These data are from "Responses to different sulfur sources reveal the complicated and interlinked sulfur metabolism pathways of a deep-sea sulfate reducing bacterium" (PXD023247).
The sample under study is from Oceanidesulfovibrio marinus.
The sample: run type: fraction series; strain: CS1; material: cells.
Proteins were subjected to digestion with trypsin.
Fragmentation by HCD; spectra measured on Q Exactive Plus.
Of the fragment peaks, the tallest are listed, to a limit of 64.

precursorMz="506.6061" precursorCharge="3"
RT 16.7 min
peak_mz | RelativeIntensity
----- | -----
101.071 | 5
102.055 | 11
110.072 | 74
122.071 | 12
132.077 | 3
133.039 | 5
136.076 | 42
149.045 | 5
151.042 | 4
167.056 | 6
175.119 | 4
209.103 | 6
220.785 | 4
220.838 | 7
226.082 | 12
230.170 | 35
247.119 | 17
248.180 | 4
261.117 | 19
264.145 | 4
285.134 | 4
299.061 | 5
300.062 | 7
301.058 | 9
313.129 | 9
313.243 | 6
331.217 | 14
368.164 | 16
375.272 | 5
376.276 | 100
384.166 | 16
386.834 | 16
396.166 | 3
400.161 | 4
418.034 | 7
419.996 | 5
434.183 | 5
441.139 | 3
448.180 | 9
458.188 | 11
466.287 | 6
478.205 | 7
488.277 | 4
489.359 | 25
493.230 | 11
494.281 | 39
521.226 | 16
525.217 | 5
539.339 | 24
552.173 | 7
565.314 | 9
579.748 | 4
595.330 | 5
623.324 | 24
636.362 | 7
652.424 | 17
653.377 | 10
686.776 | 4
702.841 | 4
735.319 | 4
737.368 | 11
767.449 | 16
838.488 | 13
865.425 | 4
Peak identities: 376.276 y1 +K[TMT6plex]; 539.339 y2 +Y; 653.377 y3 +N; 331.217 b1 +[TMT6plex]-T; 494.281 b2 +Y; 623.324 b3 +E; 737.368 b4 +N; 865.425 b5 +Q; 466.287 a2; 595.330 a3; 101.071 immonium Q; 102.055 immonium E; 136.076 immonium Y; 230.170 whole tag
Ranked matches:
1) [TMT6plex]-TYENQNYK[TMT6plex] (prob. 0.99)
Mods: a TMT 6/10/11-plex tag on the N-terminus and a TMT 6/10/11-plex tag on K8; Calculated monoisotopic mass: 1516.7928 Da; Precursor mass error: +2.4 ppm; Bond coverage: 7 of 7; Stretches of unproven order: none